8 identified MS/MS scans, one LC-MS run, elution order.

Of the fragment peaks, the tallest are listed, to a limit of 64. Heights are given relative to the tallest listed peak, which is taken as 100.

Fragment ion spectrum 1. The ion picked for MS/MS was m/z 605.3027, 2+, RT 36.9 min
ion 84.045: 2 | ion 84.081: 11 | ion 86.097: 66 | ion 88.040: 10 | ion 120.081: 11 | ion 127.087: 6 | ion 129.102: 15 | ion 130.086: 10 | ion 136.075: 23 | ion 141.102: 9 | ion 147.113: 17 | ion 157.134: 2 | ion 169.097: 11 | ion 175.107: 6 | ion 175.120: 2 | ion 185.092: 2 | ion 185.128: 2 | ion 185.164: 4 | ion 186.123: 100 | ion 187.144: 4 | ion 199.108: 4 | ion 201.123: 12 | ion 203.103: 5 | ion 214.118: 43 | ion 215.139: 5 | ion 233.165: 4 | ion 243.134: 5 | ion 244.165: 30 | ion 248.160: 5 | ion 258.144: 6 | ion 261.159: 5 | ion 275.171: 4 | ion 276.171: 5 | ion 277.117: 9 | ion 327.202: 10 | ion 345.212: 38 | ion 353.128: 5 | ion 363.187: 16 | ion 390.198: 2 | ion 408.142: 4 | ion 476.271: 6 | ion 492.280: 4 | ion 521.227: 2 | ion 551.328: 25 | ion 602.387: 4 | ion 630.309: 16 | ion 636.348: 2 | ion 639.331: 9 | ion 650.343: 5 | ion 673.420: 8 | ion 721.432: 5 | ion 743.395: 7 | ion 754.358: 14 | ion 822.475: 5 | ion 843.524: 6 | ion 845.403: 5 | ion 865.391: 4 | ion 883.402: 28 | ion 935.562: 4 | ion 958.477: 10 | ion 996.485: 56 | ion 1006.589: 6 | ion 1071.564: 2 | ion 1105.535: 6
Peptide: NVIEDYLSEK - 99%
What each peak is:
ion 84.045: 2 "imm(E-H2O)" | ion 84.081: 11 "imm(K-NH3)" | ion 86.097: 66 "imm(L/I)" | ion 88.040: 10 "imm(D)" | ion 120.081: 11 "none" | ion 127.087: 6 "none" | ion 129.102: 15 "y1-H2O" | ion 130.086: 10 "y1-NH3" | ion 136.075: 23 "imm(Y)" | ion 141.102: 9 "none" | ion 147.113: 17 "y1" | ion 157.134: 2 "none" | ion 169.097: 11 "none" | ion 175.107: 6 "none" | ion 175.120: 2 "none" | ion 185.092: 2 "none" | ion 185.128: 2 "none" | ion 185.164: 4 "none" | ion 186.123: 100 "a2" | ion 187.144: 4 "none" | ion 199.108: 4 "none" | ion 201.123: 12 "int LS" | ion 203.103: 5 "none" | ion 214.118: 43 "b2" | ion 215.139: 5 "int IE-CO" | ion 233.165: 4 "none" | ion 243.134: 5 "int IE" | ion 244.165: 30 "none" | ion 248.160: 5 "none" | ion 258.144: 6 "y2-H2O" | ion 261.159: 5 "none" | ion 275.171: 4 "none" | ion 276.171: 5 "none" | ion 277.117: 9 "none" | ion 327.202: 10 "b3" | ion 345.212: 38 "none" | ion 353.128: 5 "none" | ion 363.187: 16 "y3" | ion 390.198: 2 "none" | ion 408.142: 4 "int EDY" | ion 476.271: 6 "y4" | ion 492.280: 4 "none" | ion 521.227: 2 "int IEDY" | ion 551.328: 25 "none" | ion 602.387: 4 "none" | ion 630.309: 16 "none" | ion 636.348: 2 "none" | ion 639.331: 9 "y5" | ion 650.343: 5 "none" | ion 673.420: 8 "none" | ion 721.432: 5 "none" | ion 743.395: 7 "none" | ion 754.358: 14 "y6" | ion 822.475: 5 "none" | ion 843.524: 6 "none" | ion 845.403: 5 "none" | ion 865.391: 4 "y7-H2O" | ion 883.402: 28 "y7" | ion 935.562: 4 "none" | ion 958.477: 10 "none" | ion 996.485: 56 "y8" | ion 1006.589: 6 "none" | ion 1071.564: 2 "none" | ion 1105.535: 6 "none"
Looks chimeric with: TTYGLAAGILTK (2+, m/z 604.85): b2 203.103, y2 248.160, y6 602.387, y7 673.420, y9 843.524, y10 1006.589

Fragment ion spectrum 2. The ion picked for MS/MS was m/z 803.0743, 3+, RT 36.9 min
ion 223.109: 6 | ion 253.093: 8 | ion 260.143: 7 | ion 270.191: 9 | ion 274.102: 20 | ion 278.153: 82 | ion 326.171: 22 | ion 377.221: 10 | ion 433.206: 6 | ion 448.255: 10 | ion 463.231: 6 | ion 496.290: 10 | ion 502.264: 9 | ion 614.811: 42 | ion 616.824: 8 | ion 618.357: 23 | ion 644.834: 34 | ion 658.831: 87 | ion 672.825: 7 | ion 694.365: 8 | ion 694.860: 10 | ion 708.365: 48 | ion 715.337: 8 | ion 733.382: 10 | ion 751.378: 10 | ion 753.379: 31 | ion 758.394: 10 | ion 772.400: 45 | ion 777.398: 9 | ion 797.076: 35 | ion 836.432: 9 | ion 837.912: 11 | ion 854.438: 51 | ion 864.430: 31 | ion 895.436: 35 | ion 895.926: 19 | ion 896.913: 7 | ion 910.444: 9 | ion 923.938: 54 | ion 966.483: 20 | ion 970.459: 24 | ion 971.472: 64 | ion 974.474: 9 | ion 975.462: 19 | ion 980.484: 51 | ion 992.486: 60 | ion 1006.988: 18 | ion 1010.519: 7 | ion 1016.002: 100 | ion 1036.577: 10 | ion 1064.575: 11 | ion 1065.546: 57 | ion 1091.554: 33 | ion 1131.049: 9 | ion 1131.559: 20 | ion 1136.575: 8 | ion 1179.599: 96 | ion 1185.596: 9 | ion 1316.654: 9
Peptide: RIPEQETPIDHVQMDGLAVMK - 99%
What each peak is:
ion 223.109: 6 "none" | ion 253.093: 8 "int DH" | ion 260.143: 7 "y2-H2O" | ion 270.191: 9 "b2" | ion 274.102: 20 "none" | ion 278.153: 82 "y2" | ion 326.171: 22 "int PID" | ion 377.221: 10 "y3" | ion 433.206: 6 "none" | ion 448.255: 10 "y4" | ion 463.231: 6 "int PIDH" | ion 496.290: 10 "b4" | ion 502.264: 9 "none" | ion 614.811: 42 "y11^2" | ion 616.824: 8 "none" | ion 618.357: 23 "y6" | ion 644.834: 34 "none" | ion 658.831: 87 "b11^2" | ion 672.825: 7 "none" | ion 694.365: 8 "none" | ion 694.860: 10 "none" | ion 708.365: 48 "b12^2" | ion 715.337: 8 "none" | ion 733.382: 10 "y7" | ion 751.378: 10 "none" | ion 753.379: 31 "b6" | ion 758.394: 10 "none" | ion 772.400: 45 "b13^2" | ion 777.398: 9 "y14^2" | ion 797.076: 35 "precursor-H2O^3" | ion 836.432: 9 "b7-H2O" | ion 837.912: 11 "b14^2" | ion 854.438: 51 "b7" | ion 864.430: 31 "y8" | ion 895.436: 35 "b15^2" | ion 895.926: 19 "none" | ion 896.913: 7 "none" | ion 910.444: 9 "none" | ion 923.938: 54 "b16^2" | ion 966.483: 20 "none" | ion 970.459: 24 "none" | ion 971.472: 64 "b17-H2O^2" | ion 974.474: 9 "y9-H2O" | ion 975.462: 19 "y9-NH3" | ion 980.484: 51 "b17^2" | ion 992.486: 60 "y9" | ion 1006.988: 18 "b18-H2O^2" | ion 1010.519: 7 "none" | ion 1016.002: 100 "b18^2" | ion 1036.577: 10 "a9" | ion 1064.575: 11 "b9" | ion 1065.546: 57 "b19^2" | ion 1091.554: 33 "y10" | ion 1131.049: 9 "b20^2" | ion 1131.559: 20 "b20^2 iso1" | ion 1136.575: 8 "none" | ion 1179.599: 96 "b10" | ion 1185.596: 9 "none" | ion 1316.654: 9 "b11"

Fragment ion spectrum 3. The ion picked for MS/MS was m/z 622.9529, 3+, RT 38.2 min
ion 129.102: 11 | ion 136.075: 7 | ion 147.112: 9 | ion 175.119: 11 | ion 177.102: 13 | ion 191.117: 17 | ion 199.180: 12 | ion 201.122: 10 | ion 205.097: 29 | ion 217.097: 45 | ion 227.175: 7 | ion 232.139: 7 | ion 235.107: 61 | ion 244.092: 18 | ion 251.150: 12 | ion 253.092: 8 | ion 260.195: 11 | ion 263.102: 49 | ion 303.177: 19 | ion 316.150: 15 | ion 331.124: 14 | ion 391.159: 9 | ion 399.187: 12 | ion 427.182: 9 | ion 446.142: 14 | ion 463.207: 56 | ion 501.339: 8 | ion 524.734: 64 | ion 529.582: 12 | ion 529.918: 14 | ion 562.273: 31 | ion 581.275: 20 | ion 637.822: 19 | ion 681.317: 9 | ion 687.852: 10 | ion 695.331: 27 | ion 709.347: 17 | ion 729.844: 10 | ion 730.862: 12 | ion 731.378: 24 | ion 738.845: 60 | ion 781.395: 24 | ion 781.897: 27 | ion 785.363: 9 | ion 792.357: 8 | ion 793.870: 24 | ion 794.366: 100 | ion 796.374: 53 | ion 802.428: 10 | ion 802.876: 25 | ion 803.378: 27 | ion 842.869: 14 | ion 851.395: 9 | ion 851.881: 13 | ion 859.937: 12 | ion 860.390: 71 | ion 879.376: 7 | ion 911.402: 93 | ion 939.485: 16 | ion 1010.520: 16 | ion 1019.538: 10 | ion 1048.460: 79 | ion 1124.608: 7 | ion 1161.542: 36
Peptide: FDQSDILHDSFVC(cam)AGR - 99%
What each peak is:
ion 129.102: 11 "none" | ion 136.075: 7 "none" | ion 147.112: 9 "none" | ion 175.119: 11 "y1" | ion 177.102: 13 "none" | ion 191.117: 17 "none" | ion 199.180: 12 "int IL-CO" | ion 201.122: 10 "none" | ion 205.097: 29 "none" | ion 217.097: 45 "none" | ion 227.175: 7 "int IL" | ion 232.139: 7 "y2" | ion 235.107: 61 "a2" | ion 244.092: 18 "int DQ" | ion 251.150: 12 "int LH" | ion 253.092: 8 "int HD" | ion 260.195: 11 "none" | ion 263.102: 49 "b2" | ion 303.177: 19 "y3" | ion 316.150: 15 "int SDI" | ion 331.124: 14 "int DQS" | ion 391.159: 9 "b3" | ion 399.187: 12 "none" | ion 427.182: 9 "none" | ion 446.142: 14 "none" | ion 463.207: 56 "y4" | ion 501.339: 8 "none" | ion 524.734: 64 "y9^2" | ion 529.582: 12 "none" | ion 529.918: 14 "none" | ion 562.273: 31 "y5" | ion 581.275: 20 "y10^2" | ion 637.822: 19 "y11^2" | ion 681.317: 9 "none" | ion 687.852: 10 "none" | ion 695.331: 27 "y12^2" | ion 709.347: 17 "y6" | ion 729.844: 10 "y13-H2O^2" | ion 730.862: 12 "none" | ion 731.378: 24 "none" | ion 738.845: 60 "y13^2" | ion 781.395: 24 "none" | ion 781.897: 27 "none" | ion 785.363: 9 "none" | ion 792.357: 8 "none" | ion 793.870: 24 "y14-H2O^2" | ion 794.366: 100 "y14-NH3^2" | ion 796.374: 53 "y7" | ion 802.428: 10 "none" | ion 802.876: 25 "y14^2" | ion 803.378: 27 "y14^2 iso1" | ion 842.869: 14 "none" | ion 851.395: 9 "none" | ion 851.881: 13 "y15-NH3^2" | ion 859.937: 12 "none" | ion 860.390: 71 "y15^2" | ion 879.376: 7 "none" | ion 911.402: 93 "y8" | ion 939.485: 16 "none" | ion 1010.520: 16 "none" | ion 1019.538: 10 "none" | ion 1048.460: 79 "y9" | ion 1124.608: 7 "none" | ion 1161.542: 36 "y10"
Looks chimeric with: FGVTSSYLAHADDLQIK (3+, m/z 622.32): y1 147.112, b2 205.097, y2 260.195, y4 501.339, y7 802.428, y8 939.485, y9 1010.520

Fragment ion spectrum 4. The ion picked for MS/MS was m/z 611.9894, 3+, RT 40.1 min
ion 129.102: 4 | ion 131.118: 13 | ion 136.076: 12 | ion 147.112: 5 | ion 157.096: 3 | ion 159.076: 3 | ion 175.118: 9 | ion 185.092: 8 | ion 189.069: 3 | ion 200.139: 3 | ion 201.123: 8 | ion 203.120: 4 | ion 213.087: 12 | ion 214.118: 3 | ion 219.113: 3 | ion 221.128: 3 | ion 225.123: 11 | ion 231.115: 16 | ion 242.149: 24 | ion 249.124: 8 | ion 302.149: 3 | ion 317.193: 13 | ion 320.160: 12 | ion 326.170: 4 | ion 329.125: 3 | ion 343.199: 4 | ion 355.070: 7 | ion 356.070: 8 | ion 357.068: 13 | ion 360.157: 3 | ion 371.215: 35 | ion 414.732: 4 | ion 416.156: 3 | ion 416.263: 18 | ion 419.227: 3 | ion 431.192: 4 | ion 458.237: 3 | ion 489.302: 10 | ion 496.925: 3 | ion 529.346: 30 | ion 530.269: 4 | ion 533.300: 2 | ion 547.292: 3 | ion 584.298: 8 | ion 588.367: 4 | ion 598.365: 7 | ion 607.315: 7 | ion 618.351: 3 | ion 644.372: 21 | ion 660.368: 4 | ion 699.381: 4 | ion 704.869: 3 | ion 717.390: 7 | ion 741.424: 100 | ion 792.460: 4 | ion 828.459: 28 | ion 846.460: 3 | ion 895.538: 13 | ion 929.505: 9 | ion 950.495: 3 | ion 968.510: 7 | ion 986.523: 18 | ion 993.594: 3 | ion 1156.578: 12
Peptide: IQTFAVGMGTSPDIVAAR - 99%
What each peak is:
ion 129.102: 4 "int VG-CO" | ion 131.118: 13 "none" | ion 136.076: 12 "none" | ion 147.112: 5 "none" | ion 157.096: 3 "int VG" | ion 159.076: 3 "int GT" | ion 175.118: 9 "y1" | ion 185.092: 8 "int SP" | ion 189.069: 3 "int GM" | ion 200.139: 3 "none" | ion 201.123: 8 "none" | ion 203.120: 4 "none" | ion 213.087: 12 "int PD" | ion 214.118: 3 "none" | ion 219.113: 3 "int FA" | ion 221.128: 3 "int TF-CO" | ion 225.123: 11 "b2-NH3" | ion 231.115: 16 "none" | ion 242.149: 24 "b2" | ion 249.124: 8 "int TF" | ion 302.149: 3 "int TFA-H2O" | ion 317.193: 13 "y3" | ion 320.160: 12 "int TFA" | ion 326.170: 4 "b3-NH3" | ion 329.125: 3 "none" | ion 343.199: 4 "b3" | ion 355.070: 7 "none" | ion 356.070: 8 "none" | ion 357.068: 13 "none" | ion 360.157: 3 "none" | ion 371.215: 35 "y7^2" | ion 414.732: 4 "y8^2" | ion 416.156: 3 "none" | ion 416.263: 18 "y4" | ion 419.227: 3 "int TFAV" | ion 431.192: 4 "none" | ion 458.237: 3 "none" | ion 489.302: 10 "none" | ion 496.925: 3 "none" | ion 529.346: 30 "y5" | ion 530.269: 4 "none" | ion 533.300: 2 "none" | ion 547.292: 3 "none" | ion 584.298: 8 "none" | ion 588.367: 4 "none" | ion 598.365: 7 "none" | ion 607.315: 7 "none" | ion 618.351: 3 "none" | ion 644.372: 21 "y6" | ion 660.368: 4 "b6" | ion 699.381: 4 "b7-H2O" | ion 704.869: 3 "none" | ion 717.390: 7 "b7" | ion 741.424: 100 "y7" | ion 792.460: 4 "none" | ion 828.459: 28 "y8" | ion 846.460: 3 "none" | ion 895.538: 13 "none" | ion 929.505: 9 "y9" | ion 950.495: 3 "none" | ion 968.510: 7 "y10-H2O" | ion 986.523: 18 "y10" | ion 993.594: 3 "none" | ion 1156.578: 12 "y12-H2O"

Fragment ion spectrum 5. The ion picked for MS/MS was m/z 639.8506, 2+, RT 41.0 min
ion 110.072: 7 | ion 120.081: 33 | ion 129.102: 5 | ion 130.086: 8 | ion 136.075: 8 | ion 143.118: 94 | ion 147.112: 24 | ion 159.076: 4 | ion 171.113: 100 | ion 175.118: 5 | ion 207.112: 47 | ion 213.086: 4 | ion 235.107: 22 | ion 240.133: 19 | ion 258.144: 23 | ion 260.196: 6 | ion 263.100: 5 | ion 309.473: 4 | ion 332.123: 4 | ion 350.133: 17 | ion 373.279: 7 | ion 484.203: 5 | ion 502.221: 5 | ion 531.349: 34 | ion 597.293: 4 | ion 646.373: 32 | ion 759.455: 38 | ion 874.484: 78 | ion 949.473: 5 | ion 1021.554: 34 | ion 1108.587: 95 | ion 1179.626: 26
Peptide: VASFDLDGTLIK - 99%
What each peak is:
ion 110.072: 7 "none" | ion 120.081: 33 "imm(F)" | ion 129.102: 5 "y1-H2O" | ion 130.086: 8 "y1-NH3" | ion 136.075: 8 "none" | ion 143.118: 94 "a2" | ion 147.112: 24 "y1" | ion 159.076: 4 "int AS" | ion 171.113: 100 "b2" | ion 175.118: 5 "none" | ion 207.112: 47 "int SF-CO" | ion 213.086: 4 "none" | ion 235.107: 22 "int SF" | ion 240.133: 19 "b3-H2O" | ion 258.144: 23 "b3" | ion 260.196: 6 "y2" | ion 263.100: 5 "int FD" | ion 309.473: 4 "none" | ion 332.123: 4 "int SFD-H2O" | ion 350.133: 17 "int SFD" | ion 373.279: 7 "y3" | ion 484.203: 5 "none" | ion 502.221: 5 "none" | ion 531.349: 34 "y5" | ion 597.293: 4 "none" | ion 646.373: 32 "y6" | ion 759.455: 38 "y7" | ion 874.484: 78 "y8" | ion 949.473: 5 "none" | ion 1021.554: 34 "y9" | ion 1108.587: 95 "y10" | ion 1179.626: 26 "y11"

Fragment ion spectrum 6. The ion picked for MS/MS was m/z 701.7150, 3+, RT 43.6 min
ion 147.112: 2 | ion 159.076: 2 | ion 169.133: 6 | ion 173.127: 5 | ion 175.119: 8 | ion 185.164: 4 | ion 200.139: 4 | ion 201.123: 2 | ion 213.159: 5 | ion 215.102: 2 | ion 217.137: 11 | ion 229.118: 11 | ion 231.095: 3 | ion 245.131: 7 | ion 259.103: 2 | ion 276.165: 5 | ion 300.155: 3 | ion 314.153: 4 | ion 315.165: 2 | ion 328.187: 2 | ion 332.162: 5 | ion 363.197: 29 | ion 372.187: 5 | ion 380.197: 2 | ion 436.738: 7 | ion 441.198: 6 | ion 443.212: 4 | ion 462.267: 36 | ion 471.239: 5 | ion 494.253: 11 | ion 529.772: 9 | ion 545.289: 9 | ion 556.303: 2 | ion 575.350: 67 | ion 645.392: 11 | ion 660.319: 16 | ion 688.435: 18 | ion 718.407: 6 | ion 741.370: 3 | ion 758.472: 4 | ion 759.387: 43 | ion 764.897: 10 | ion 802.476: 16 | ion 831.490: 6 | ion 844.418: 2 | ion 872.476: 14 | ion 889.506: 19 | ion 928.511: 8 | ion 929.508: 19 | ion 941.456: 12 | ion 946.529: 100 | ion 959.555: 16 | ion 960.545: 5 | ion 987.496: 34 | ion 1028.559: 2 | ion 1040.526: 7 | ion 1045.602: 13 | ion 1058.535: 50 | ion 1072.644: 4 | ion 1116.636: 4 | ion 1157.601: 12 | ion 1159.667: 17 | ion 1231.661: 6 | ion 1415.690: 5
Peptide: KTESVDVLDAVGSNIIVSTR - 99%
What each peak is:
ion 147.112: 2 "none" | ion 159.076: 2 "none" | ion 169.133: 6 "none" | ion 173.127: 5 "none" | ion 175.119: 8 "y1" | ion 185.164: 4 "int VL-CO" | ion 200.139: 4 "none" | ion 201.123: 2 "int LD-CO" | ion 213.159: 5 "int VL" | ion 215.102: 2 "b4-NH3^2" | ion 217.137: 11 "none" | ion 229.118: 11 "int LD" | ion 231.095: 3 "int TE" | ion 245.131: 7 "none" | ion 259.103: 2 "int GSN" | ion 276.165: 5 "y2" | ion 300.155: 3 "int LDA" | ion 314.153: 4 "none" | ion 315.165: 2 "int SNI" | ion 328.187: 2 "int DVL" | ion 332.162: 5 "none" | ion 363.197: 29 "y3" | ion 372.187: 5 "int GSNI" | ion 380.197: 2 "b7^2" | ion 436.738: 7 "b8^2" | ion 441.198: 6 "none" | ion 443.212: 4 "int DVLD" | ion 462.267: 36 "y4" | ion 471.239: 5 "none" | ion 494.253: 11 "b9^2" | ion 529.772: 9 "b10^2" | ion 545.289: 9 "b5" | ion 556.303: 2 "none" | ion 575.350: 67 "y5" | ion 645.392: 11 "none" | ion 660.319: 16 "b6" | ion 688.435: 18 "y6" | ion 718.407: 6 "none" | ion 741.370: 3 "b7-H2O" | ion 758.472: 4 "none" | ion 759.387: 43 "b7" | ion 764.897: 10 "b15^2" | ion 802.476: 16 "y7" | ion 831.490: 6 "none" | ion 844.418: 2 "none" | ion 872.476: 14 "b8" | ion 889.506: 19 "y8" | ion 928.511: 8 "y9-H2O" | ion 929.508: 19 "y9-NH3" | ion 941.456: 12 "none" | ion 946.529: 100 "y9" | ion 959.555: 16 "none" | ion 960.545: 5 "none" | ion 987.496: 34 "b9" | ion 1028.559: 2 "none" | ion 1040.526: 7 "b10-H2O" | ion 1045.602: 13 "y10" | ion 1058.535: 50 "b10" | ion 1072.644: 4 "none" | ion 1116.636: 4 "y11" | ion 1157.601: 12 "b11" | ion 1159.667: 17 "none" | ion 1231.661: 6 "y12" | ion 1415.690: 5 "b14"

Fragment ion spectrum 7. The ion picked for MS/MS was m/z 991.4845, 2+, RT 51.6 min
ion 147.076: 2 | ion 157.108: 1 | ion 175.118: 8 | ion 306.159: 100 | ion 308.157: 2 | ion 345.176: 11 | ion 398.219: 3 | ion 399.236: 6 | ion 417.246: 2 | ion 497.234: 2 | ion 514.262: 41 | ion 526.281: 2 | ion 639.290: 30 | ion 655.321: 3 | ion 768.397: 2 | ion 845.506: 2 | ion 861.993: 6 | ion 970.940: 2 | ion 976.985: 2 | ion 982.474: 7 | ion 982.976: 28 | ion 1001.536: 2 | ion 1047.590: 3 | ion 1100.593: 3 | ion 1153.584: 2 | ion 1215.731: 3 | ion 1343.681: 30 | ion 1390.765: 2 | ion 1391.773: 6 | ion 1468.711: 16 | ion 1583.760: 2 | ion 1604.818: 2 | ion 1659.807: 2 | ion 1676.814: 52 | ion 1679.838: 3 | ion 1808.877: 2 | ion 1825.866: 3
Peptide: RLEDLSSSIVQDFADMR - 99%
What each peak is:
ion 147.076: 2 "none" | ion 157.108: 1 "y1-H2O" | ion 175.118: 8 "y1" | ion 306.159: 100 "y2" | ion 308.157: 2 "none" | ion 345.176: 11 "none" | ion 398.219: 3 "none" | ion 399.236: 6 "b3" | ion 417.246: 2 "none" | ion 497.234: 2 "b4-NH3" | ion 514.262: 41 "b4" | ion 526.281: 2 "none" | ion 639.290: 30 "y5" | ion 655.321: 3 "none" | ion 768.397: 2 "none" | ion 845.506: 2 "none" | ion 861.993: 6 "none" | ion 970.940: 2 "none" | ion 976.985: 2 "none" | ion 982.474: 7 "precursor-H2O^2" | ion 982.976: 28 "precursor-NH3^2" | ion 1001.536: 2 "b9" | ion 1047.590: 3 "none" | ion 1100.593: 3 "b10" | ion 1153.584: 2 "none" | ion 1215.731: 3 "none" | ion 1343.681: 30 "b12" | ion 1390.765: 2 "none" | ion 1391.773: 6 "none" | ion 1468.711: 16 "y13" | ion 1583.760: 2 "none" | ion 1604.818: 2 "none" | ion 1659.807: 2 "b15-NH3" | ion 1676.814: 52 "b15" | ion 1679.838: 3 "none" | ion 1808.877: 2 "none" | ion 1825.866: 3 "y16"

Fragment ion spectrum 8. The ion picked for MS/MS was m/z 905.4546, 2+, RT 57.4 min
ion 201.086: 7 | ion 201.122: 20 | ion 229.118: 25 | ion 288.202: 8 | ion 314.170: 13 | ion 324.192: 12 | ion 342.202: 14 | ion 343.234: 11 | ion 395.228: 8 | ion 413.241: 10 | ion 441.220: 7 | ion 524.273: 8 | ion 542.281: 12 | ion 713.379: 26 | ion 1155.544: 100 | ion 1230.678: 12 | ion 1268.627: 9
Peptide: EVLAEIPDQFLNYMK - 90%
What each peak is:
ion 201.086: 7 "int AE" | ion 201.122: 20 "a2" | ion 229.118: 25 "b2" | ion 288.202: 8 "none" | ion 314.170: 13 "int LAE" | ion 324.192: 12 "b3-H2O" | ion 342.202: 14 "b3" | ion 343.234: 11 "none" | ion 395.228: 8 "b4-H2O" | ion 413.241: 10 "b4" | ion 441.220: 7 "y3" | ion 524.273: 8 "b5-H2O" | ion 542.281: 12 "b5" | ion 713.379: 26 "none" | ion 1155.544: 100 "y9" | ion 1230.678: 12 "none" | ion 1268.627: 9 "y10"

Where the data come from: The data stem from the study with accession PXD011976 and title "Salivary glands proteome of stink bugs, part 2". Sample source (organism): Nezara viridula. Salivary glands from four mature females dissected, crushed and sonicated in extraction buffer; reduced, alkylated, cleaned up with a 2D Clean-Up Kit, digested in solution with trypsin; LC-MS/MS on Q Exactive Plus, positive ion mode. Sample details: material: salivary glands; sex and stage: mature female; extract: soluble protein extract, trypsin digest. Enzymatic digestion was performed using trypsin. What were the spectra measured on? Q Exactive Plus.